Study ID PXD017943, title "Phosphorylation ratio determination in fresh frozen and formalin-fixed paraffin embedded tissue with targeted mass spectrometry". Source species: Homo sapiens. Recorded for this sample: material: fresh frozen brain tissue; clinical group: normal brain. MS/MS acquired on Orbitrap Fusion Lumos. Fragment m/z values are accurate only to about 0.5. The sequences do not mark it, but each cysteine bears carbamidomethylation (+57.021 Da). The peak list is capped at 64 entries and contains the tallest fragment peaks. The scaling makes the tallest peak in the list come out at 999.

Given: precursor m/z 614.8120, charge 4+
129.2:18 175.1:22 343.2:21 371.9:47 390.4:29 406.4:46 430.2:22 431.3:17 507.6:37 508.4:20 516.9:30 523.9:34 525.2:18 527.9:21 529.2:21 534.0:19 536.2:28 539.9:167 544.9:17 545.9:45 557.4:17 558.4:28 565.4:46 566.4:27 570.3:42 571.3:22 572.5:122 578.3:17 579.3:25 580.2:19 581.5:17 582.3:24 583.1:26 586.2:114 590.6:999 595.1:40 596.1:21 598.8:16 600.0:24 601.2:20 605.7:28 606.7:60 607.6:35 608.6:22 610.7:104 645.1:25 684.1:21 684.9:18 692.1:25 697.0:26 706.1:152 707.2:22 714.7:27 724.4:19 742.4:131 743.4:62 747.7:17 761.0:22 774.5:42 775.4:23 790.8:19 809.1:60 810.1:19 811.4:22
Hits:
  AQGIRPRPPPAAPTHS[Phospho]PSQSPAR 95%
Modified residues: phosphorylation on S16
Theoretical neutral mass: 2455.2234 Da
Precursor mass error: -1.8 ppm
Explained intensity: 57%
From protein: Copine-5 (CPNE5, Q9HCH3)
Taxon: Homo sapiens
Observed mass: 2455.219 Da
Residues whose order the peaks leave open: A1-T14, P17-S18, P21-A22
Annotation:
| m/z | ion |
|---|---|
| 175.1 | y1 |
| 343.2 | y3 |
| 430.2 | y4 |
| 539.9 | b16-H3PO4+++ |
| 558.4 | y5 |
| 572.5 | b16+++ |
| 590.6 | precursor-H3PO4++++ |
| 610.7 | precursor-H2O++++ |
| 706.1 | b14++ |
| 742.4 | y7 or y14++ |
| 774.5 | b15++ |
| 809.1 | b16-H3PO4++ |
| 811.4 | y8-H3PO4 |